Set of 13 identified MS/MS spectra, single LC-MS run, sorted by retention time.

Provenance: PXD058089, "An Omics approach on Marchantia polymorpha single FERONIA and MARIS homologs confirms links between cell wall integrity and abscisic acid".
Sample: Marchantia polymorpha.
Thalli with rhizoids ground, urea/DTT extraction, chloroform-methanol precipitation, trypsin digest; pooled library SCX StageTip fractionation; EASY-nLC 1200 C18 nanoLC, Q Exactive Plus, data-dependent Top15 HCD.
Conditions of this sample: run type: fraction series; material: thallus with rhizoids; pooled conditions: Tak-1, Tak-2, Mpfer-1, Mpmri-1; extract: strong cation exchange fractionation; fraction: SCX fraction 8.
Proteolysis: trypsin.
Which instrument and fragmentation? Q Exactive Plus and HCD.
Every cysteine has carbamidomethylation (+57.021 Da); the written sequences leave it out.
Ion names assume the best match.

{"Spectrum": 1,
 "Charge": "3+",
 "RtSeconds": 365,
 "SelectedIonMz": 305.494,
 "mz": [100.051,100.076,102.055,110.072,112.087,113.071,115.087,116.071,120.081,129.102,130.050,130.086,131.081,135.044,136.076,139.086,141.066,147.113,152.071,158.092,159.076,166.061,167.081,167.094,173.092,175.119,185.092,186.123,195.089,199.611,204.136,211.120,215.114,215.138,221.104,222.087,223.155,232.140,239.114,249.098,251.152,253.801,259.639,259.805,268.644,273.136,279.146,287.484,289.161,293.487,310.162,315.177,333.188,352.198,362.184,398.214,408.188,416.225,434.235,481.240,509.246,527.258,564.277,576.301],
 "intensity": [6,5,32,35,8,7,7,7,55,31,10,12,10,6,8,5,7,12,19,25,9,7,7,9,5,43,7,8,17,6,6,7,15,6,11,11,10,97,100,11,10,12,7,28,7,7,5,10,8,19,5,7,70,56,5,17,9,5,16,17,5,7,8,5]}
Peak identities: {"175.119": "y1+", "232.140": "y2+", "333.188": "y3+", "434.235": "y4+", "239.114": "b2+", "352.198": "b3+", "481.240": "b4+", "158.092": "y1-NH3+", "215.114": "y2-NH3+", "315.177": "y3-H2O+", "416.225": "y4-H2O+", "273.136": "y5-H2O++", "221.104": "b2-H2O+", "564.277": "b5-H2O+", "211.120": "a2+", "131.081": "internal TG-CO", "141.066": "internal TG-H2O", "159.076": "internal TG", "223.155": "internal HI-CO", "251.152": "internal HI", "102.055": "Imm-E", "110.072": "Imm-H", "112.087": "Imm-R-NH3"}
Sequence: THIETTGR
Probability: 99%
Formula: C37H63N13O14 | Bonds covered: 6 of 7

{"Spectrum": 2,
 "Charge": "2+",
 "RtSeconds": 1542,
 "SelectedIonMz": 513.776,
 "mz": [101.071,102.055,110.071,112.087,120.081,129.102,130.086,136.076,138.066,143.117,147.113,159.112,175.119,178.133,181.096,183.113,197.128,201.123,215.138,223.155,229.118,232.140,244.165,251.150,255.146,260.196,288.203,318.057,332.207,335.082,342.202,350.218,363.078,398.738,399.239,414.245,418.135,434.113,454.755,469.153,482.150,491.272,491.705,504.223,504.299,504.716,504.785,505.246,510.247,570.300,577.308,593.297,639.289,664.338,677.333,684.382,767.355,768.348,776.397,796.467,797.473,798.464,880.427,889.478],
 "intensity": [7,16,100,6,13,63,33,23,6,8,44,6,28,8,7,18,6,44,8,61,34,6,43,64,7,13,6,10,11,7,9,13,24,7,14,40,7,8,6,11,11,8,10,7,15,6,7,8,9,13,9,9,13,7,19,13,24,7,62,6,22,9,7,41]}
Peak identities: {"147.113": "y1+", "260.196": "y2+", "677.333": "y5+", "776.397": "y6+", "889.478": "y7+", "251.150": "b2+", "350.218": "b3+", "510.247": "b4+", "639.289": "b5+", "767.355": "b6+", "880.427": "b7+", "129.102": "y1-H2O+", "130.086": "y1-NH3+", "332.207": "b3-H2O+", "223.155": "a2+", "101.071": "Imm-Q", "102.055": "Imm-E", "110.071": "Imm-H"}
Sequence: HLVCEQLK
Probability: 99%
Formula: C44H75N13O13S | Bonds covered: 7 of 7

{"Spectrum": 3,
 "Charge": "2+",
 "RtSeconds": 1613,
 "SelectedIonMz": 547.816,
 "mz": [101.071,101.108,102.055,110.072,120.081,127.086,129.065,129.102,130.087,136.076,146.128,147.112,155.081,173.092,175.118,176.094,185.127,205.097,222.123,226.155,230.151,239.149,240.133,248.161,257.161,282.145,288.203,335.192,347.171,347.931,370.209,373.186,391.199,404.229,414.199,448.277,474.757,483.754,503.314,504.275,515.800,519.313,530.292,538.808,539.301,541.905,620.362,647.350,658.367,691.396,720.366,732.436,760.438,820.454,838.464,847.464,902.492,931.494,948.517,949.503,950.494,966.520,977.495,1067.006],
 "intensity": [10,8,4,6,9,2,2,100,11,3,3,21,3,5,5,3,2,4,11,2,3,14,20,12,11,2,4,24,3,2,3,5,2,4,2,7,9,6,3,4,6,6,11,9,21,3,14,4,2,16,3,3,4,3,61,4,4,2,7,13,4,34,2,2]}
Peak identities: {"147.112": "y1+", "248.161": "y2+", "335.192": "y3+", "448.277": "y4+", "519.313": "y5+", "620.362": "y6+", "691.396": "y7+", "838.464": "y8+", "966.520": "y9+", "257.161": "b2+", "404.229": "b3+", "647.350": "b6+", "760.438": "b7+", "847.464": "b8+", "948.517": "b9+", "474.757": "b9++", "129.102": "y1-H2O+", "130.087": "y1-NH3+", "230.151": "y2-H2O+", "820.454": "y8-H2O+", "949.503": "y9-NH3+", "239.149": "b2-H2O+", "240.133": "b2-NH3+", "931.494": "b9-NH3+", "101.108": "a1+", "732.436": "a7+", "538.808": "prec-H2O++", "539.301": "prec-NH3++", "155.081": "internal AT-H2O", "173.092": "internal AT", "185.127": "internal AI", "347.171": "internal QFA", "391.199": "internal FATA", "101.071": "Imm-Q", "120.081": "Imm-F"}
Sequence: KQFATAISTK
Probability: 99%
Formula: C49H83N13O15 | Bonds covered: 9 of 9 | From protein: AMP-dependent synthetase/ligase domain-containing protein (AXG93_333s1060, A0A176VUG2) | Location: 679-688

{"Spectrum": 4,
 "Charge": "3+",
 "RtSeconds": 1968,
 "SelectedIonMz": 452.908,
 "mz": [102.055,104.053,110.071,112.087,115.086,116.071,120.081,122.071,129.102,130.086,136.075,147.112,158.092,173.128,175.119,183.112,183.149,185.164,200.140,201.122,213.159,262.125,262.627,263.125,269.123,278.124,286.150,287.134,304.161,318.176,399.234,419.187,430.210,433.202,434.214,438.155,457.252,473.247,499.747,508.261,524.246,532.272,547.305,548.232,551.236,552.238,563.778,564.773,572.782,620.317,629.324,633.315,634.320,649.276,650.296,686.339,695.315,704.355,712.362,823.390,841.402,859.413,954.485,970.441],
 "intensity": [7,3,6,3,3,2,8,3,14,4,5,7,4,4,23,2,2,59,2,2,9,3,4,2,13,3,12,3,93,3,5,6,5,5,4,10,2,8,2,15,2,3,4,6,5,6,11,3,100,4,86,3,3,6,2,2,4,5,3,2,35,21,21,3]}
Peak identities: {"175.119": "y1+", "304.161": "y2+", "419.187": "y3+", "548.232": "y4+", "649.276": "y5+", "859.413": "y7+", "430.210": "y7++", "508.261": "y8++", "572.782": "y9++", "629.324": "y10++", "213.159": "b2+", "158.092": "y1-NH3+", "286.150": "y2-H2O+", "287.134": "y2-NH3+", "841.402": "y7-H2O+", "499.747": "y8-NH3++", "563.778": "y9-H2O++", "620.317": "y10-H2O++", "185.164": "a2+", "399.234": "internal IER", "102.055": "Imm-E", "112.087": "Imm-R-NH3"}
Sequence: VIERPLTEDER
Probability: 99%
Formula: C57H97N17O21 | Bonds covered: 9 of 10

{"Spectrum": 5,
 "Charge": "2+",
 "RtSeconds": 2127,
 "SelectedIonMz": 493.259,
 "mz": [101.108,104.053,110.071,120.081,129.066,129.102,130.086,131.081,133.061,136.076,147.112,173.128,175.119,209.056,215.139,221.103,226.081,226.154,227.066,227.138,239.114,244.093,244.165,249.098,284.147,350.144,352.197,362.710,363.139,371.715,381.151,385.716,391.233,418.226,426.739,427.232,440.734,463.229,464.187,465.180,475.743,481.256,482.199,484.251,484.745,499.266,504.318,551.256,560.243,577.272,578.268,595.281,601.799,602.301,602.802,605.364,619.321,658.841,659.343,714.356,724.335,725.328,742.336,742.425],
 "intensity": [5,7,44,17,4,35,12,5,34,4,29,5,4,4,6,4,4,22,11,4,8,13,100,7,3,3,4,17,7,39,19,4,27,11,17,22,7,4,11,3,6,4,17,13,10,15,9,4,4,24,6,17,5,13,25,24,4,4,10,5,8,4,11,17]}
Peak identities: {"147.112": "y1+", "244.165": "y2+", "391.233": "y3+", "504.318": "y4+", "605.364": "y5+", "742.425": "y6+", "371.715": "y6++", "244.093": "b2+", "381.151": "b3+", "482.199": "b4+", "595.281": "b5+", "129.102": "y1-H2O+", "130.086": "y1-NH3+", "226.154": "y2-H2O+", "227.138": "y2-NH3+", "362.710": "y6-H2O++", "426.739": "y7-H2O++", "427.232": "y7-NH3++", "226.081": "b2-H2O+", "227.066": "b2-NH3+", "363.139": "b3-H2O+", "464.187": "b4-H2O+", "577.272": "b5-H2O+", "724.335": "b6-H2O+", "725.328": "b6-NH3+", "484.251": "prec-H2O++", "484.745": "prec-NH3++", "215.139": "internal TI", "221.103": "internal HT-H2O", "239.114": "internal HT", "352.197": "internal HTI", "499.266": "internal HTIF", "101.108": "Imm-K", "110.071": "Imm-H", "120.081": "Imm-F"}
Sequence: DQHTIFPK
Probability: 99%
Formula: C45H68N12O13 | Bonds covered: 6 of 7 | From protein: Bet v I/Major latex protein domain-containing protein (AXG93_4776s1190, A0A176VUB5) | Location: 23-30

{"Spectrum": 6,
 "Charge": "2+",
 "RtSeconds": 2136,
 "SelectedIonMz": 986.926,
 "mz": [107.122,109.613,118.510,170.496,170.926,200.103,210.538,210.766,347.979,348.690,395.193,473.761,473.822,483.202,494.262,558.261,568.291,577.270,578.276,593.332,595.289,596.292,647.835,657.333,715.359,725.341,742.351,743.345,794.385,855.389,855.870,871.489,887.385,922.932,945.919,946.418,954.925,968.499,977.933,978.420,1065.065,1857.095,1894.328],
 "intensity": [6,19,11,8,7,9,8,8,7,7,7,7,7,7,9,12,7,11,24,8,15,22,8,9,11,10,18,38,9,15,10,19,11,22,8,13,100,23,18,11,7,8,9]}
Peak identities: {"395.193": "y3+", "558.261": "y4+", "657.333": "y5+", "794.385": "y6+", "887.385": "y14++", "200.103": "b2+", "494.262": "y4-CH4SO+", "593.332": "y5-CH4SO+", "855.389": "y14-CH4SO++", "977.933": "prec-H2O++", "978.420": "prec-NH3++"}
Sequence: AQSDNM[Oxidation]SDKWHVYM[Oxidation]TK
Probability: 90%
Formula: C83H125N23O29S2 | Bonds covered: 5 of 15

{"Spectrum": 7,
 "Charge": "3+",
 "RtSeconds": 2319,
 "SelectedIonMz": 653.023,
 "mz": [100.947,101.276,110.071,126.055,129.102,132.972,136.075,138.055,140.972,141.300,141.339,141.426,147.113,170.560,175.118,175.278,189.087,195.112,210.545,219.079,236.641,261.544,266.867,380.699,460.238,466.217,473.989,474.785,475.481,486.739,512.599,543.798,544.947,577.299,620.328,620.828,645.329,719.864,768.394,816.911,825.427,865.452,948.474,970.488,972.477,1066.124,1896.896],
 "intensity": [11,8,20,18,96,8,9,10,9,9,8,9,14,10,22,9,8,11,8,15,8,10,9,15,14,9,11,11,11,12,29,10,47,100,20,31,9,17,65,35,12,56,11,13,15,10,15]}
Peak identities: {"147.113": "y1+", "380.699": "y7++", "972.477": "y9+", "486.739": "y9++", "719.864": "y14++", "768.394": "y15++", "816.911": "y16++", "544.947": "y16+++", "865.452": "y17++", "577.299": "y17+++", "129.102": "y1-H2O+"}
Sequence: VKPPPPGAQLPDDRGPSTK
Probability: 90%
Formula: C86H141N25O27 | Bonds covered: 7 of 18

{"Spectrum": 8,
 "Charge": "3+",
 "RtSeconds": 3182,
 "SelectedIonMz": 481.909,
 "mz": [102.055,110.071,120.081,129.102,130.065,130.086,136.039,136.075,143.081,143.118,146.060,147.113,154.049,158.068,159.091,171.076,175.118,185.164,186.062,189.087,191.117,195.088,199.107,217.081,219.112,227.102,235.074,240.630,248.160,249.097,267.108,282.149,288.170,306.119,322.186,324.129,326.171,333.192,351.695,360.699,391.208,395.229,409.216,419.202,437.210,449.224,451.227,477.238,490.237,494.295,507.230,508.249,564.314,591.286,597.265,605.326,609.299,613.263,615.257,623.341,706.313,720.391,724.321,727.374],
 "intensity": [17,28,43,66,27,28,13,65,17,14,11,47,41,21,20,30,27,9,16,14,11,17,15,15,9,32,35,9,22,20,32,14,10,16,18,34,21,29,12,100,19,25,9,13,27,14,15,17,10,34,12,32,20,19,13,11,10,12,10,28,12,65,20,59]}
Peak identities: {"147.113": "y1+", "248.160": "y2+", "395.229": "y3+", "494.295": "y4+", "623.341": "y5+", "720.391": "y6+", "360.699": "y6++", "267.108": "b2+", "324.129": "b3+", "437.210": "b4+", "219.112": "b4++", "508.249": "b5+", "609.299": "b6+", "724.321": "b7+", "129.102": "y1-H2O+", "130.086": "y1-NH3+", "605.326": "y5-H2O+", "351.695": "y6-H2O++", "249.097": "b2-H2O+", "306.119": "b3-H2O+", "419.202": "b4-H2O+", "490.237": "b5-H2O+", "591.286": "b6-H2O+", "706.313": "b7-H2O+", "102.055": "a1+", "409.216": "a4+", "189.087": "internal TD-CO", "195.088": "internal HG", "199.107": "internal PE-CO", "217.081": "internal TD", "227.102": "internal PE", "326.171": "internal PEV", "110.071": "Imm-H", "120.081": "Imm-F"}
Sequence: EHGIATDPEVFTK
Probability: 99%
Formula: C64H98N16O22 | Bonds covered: 11 of 12

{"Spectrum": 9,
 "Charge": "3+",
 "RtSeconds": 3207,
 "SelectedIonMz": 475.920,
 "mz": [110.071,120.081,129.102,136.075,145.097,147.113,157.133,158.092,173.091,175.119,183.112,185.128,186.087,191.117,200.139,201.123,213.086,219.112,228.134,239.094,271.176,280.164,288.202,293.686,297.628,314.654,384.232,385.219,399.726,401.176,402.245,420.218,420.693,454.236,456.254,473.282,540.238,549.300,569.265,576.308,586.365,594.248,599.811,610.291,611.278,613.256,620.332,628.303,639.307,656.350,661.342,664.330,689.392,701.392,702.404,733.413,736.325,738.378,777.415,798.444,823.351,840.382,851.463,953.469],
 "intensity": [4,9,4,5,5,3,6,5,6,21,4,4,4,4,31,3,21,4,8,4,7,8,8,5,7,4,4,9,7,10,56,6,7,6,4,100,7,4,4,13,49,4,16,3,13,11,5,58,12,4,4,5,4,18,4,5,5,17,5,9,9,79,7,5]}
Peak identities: {"175.119": "y1+", "288.202": "y2+", "402.245": "y3+", "473.282": "y4+", "586.365": "y5+", "293.686": "y5++", "701.392": "y6+", "798.444": "y7+", "399.726": "y7++", "599.811": "y10++", "656.350": "y11++", "228.134": "b2+", "384.232": "b3+", "628.303": "b5+", "314.654": "b5++", "840.382": "b7+", "420.693": "b7++", "953.469": "b8+", "158.092": "y1-NH3+", "271.176": "y2-NH3+", "385.219": "y3-NH3+", "456.254": "y4-NH3+", "610.291": "b5-H2O+", "611.278": "b5-NH3+", "823.351": "b7-NH3+", "200.139": "a2+", "157.133": "internal LA-CO", "185.128": "internal LA", "186.087": "internal AN", "213.086": "internal DP", "401.176": "internal RED"}
Sequence: NIREDPDLANLR
Probability: 99%
Formula: C59H100N20O21 | Bonds covered: 10 of 11 | From protein: Uncharacterized protein (AXG93_2278s1080, A0A176WG27) | Location: 284-295
Probable co-eluting peptide: SSIHDVVLVGGSTR (3+, m/z 476.26): y4+ 420.218, b5+ 540.238, y6+ 576.308, b6+ 639.307, y7+ 689.392, b7+ 738.378, b8+ 851.463

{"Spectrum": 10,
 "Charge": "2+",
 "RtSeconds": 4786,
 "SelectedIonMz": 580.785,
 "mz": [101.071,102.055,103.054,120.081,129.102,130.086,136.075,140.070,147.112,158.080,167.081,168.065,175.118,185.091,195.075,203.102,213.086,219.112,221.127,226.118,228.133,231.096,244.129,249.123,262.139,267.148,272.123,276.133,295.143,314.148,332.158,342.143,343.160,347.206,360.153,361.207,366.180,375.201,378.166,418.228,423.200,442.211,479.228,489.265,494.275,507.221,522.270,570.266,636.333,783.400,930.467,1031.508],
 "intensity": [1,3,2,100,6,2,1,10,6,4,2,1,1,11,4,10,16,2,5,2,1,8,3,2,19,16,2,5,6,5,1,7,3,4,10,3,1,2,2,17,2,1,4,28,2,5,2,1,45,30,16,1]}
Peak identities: {"147.112": "y1+", "262.139": "y2+", "361.207": "y3+", "418.228": "y4+", "489.265": "y5+", "636.333": "y6+", "783.400": "y7+", "930.467": "y8+", "1031.508": "y9+", "231.096": "b2+", "378.166": "b3+", "129.102": "y1-H2O+", "130.086": "y1-NH3+", "244.129": "y2-H2O+", "213.086": "b2-H2O+", "360.153": "b3-H2O+", "507.221": "b4-H2O+", "102.055": "a1+", "203.102": "a2+", "219.112": "internal FA", "221.127": "internal TF-CO", "228.133": "internal AGV", "249.123": "internal TF", "267.148": "internal FF-CO", "272.123": "internal GVD", "276.133": "internal FAG", "295.143": "internal FF", "343.160": "internal AGVD", "366.180": "internal FFA", "375.201": "internal FAGV", "423.200": "internal FFAG", "442.211": "internal FFF", "120.081": "Imm-F"}
Sequence: ETFFFAGVDK
Probability: 99%
Formula: C56H77N11O16 | Bonds covered: 9 of 9

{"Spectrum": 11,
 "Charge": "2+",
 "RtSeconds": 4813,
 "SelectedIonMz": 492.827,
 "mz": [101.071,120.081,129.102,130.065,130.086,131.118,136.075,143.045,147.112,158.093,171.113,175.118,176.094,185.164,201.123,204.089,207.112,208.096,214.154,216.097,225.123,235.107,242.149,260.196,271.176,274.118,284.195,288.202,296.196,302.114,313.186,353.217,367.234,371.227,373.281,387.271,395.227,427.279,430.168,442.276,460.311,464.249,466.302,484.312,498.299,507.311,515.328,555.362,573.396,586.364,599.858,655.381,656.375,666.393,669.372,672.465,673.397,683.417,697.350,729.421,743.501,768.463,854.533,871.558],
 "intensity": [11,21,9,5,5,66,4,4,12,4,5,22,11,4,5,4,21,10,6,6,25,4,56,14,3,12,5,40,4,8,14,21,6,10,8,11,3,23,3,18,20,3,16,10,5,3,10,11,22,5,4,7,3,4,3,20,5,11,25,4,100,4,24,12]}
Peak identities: {"147.112": "y1+", "260.196": "y2+", "373.281": "y3+", "460.311": "y4+", "573.396": "y5+", "672.465": "y6+", "743.501": "y7+", "871.558": "y8+", "242.149": "b2+", "313.186": "b3+", "129.102": "y1-H2O+", "130.086": "y1-NH3+", "854.533": "y8-NH3+", "427.279": "y8-H2O++", "225.123": "b2-NH3+", "395.227": "b4-NH3+", "214.154": "a2+", "484.312": "prec-NH3++", "171.113": "internal AV", "201.123": "internal LS", "284.195": "internal AVL", "371.227": "internal AVLS", "101.071": "Imm-Q"}
Sequence: LQAVLSILK
Probability: 99%
Formula: C46H85N11O12 | Bonds covered: 8 of 8 | From protein: Phospholipase A-2-activating protein (AXG93_1587s1290, A0A176WP14) | Location: 551-559

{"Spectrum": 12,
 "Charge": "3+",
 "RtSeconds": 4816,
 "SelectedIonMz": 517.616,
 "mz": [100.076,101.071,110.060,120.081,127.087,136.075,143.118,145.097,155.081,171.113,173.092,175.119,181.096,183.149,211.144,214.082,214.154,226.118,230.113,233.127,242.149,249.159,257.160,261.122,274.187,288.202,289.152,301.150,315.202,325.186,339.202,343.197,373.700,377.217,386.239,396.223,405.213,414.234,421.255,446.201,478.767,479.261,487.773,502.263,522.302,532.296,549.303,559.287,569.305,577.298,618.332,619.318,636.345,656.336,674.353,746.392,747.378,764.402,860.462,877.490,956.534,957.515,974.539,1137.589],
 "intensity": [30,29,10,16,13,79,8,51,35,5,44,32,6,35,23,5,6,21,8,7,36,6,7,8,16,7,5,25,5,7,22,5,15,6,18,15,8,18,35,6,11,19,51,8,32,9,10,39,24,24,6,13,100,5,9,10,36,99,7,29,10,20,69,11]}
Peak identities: {"175.119": "y1+", "274.187": "y2+", "421.255": "y3+", "522.302": "y4+", "636.345": "y5+", "764.402": "y6+", "877.490": "y7+", "974.539": "y8+", "487.773": "y8++", "569.305": "y9++", "173.092": "b2+", "301.150": "b4+", "414.234": "b5+", "577.298": "b6+", "674.353": "b7+", "257.160": "y2-NH3+", "618.332": "y5-H2O+", "619.318": "y5-NH3+", "746.392": "y6-H2O+", "747.378": "y6-NH3+", "373.700": "y6-H2O++", "860.462": "y7-NH3+", "956.534": "y8-H2O+", "957.515": "y8-NH3+", "478.767": "y8-H2O++", "479.261": "y8-NH3++", "155.081": "b2-H2O+", "226.118": "b3-H2O+", "396.223": "b5-H2O+", "559.287": "b6-H2O+", "656.336": "b7-H2O+", "145.097": "a2+", "386.239": "a5+", "549.303": "a6+", "143.118": "internal GI-CO", "171.113": "internal GI", "183.149": "internal PL-CO", "211.144": "internal PL", "214.154": "internal LQ-CO", "230.113": "internal TAG", "233.127": "internal YP-CO", "242.149": "internal LQ", "261.122": "internal YP", "339.202": "internal PLQ", "343.197": "internal TAGI", "405.213": "internal AGIY", "502.263": "internal YPLQ", "101.071": "Imm-Q", "120.081": "Imm-F", "136.075": "Imm-Y"}
Sequence: ATAGIYPLQNTFVR
Probability: 99%
Formula: C71H111N19O20 | Bonds covered: 11 of 13

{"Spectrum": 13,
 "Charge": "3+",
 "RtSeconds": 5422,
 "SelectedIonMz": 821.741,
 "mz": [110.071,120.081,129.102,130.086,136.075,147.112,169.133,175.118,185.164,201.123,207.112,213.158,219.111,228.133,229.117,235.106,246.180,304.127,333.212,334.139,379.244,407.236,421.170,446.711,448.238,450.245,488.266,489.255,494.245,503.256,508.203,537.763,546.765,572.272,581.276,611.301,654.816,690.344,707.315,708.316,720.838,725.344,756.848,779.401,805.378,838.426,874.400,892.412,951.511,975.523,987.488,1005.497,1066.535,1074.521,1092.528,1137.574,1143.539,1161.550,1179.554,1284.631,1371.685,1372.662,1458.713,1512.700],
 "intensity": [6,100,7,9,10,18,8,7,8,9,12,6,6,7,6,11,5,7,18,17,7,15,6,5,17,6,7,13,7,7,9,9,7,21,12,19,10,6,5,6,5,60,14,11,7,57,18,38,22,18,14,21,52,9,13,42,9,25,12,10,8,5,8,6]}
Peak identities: {"147.112": "y1+", "246.180": "y2+", "333.212": "y3+", "448.238": "y4+", "611.301": "y5+", "725.344": "y6+", "838.426": "y7+", "951.511": "y8+", "1066.535": "y9+", "1137.574": "y10+", "1284.631": "y11+", "1371.685": "y12+", "1458.713": "y13+", "213.158": "b2+", "407.236": "b4+", "805.378": "b8+", "892.412": "b9+", "446.711": "b9++", "1005.497": "b10+", "503.256": "b10++", "1092.528": "b11+", "546.765": "b11++", "1179.554": "b12+", "1512.700": "b15+", "756.848": "b15++", "129.102": "y1-H2O+", "130.086": "y1-NH3+", "708.316": "y6-NH3+", "874.400": "b9-H2O+", "987.488": "b10-H2O+", "494.245": "b10-H2O++", "1074.521": "b11-H2O+", "537.763": "b11-H2O++", "1161.550": "b12-H2O+", "581.276": "b12-H2O++", "654.816": "b13-H2O++", "185.164": "a2+", "379.244": "a4+", "201.123": "internal SI", "207.112": "internal SF-CO", "219.111": "internal FA", "228.133": "internal LN", "229.117": "internal DL", "235.106": "internal SF", "334.139": "internal FAD", "421.170": "internal SFAD", "110.071": "Imm-H", "120.081": "Imm-F", "136.075": "Imm-Y"}
Sequence: VLGHPADDSISSFADLLNYDSVK
Probability: 99%
Formula: C109H167N27O38 | Bonds covered: 17 of 22 | From protein: Cytochrome P450 (AXG93_4273s1290, A0A176VG55) | Location: 339-361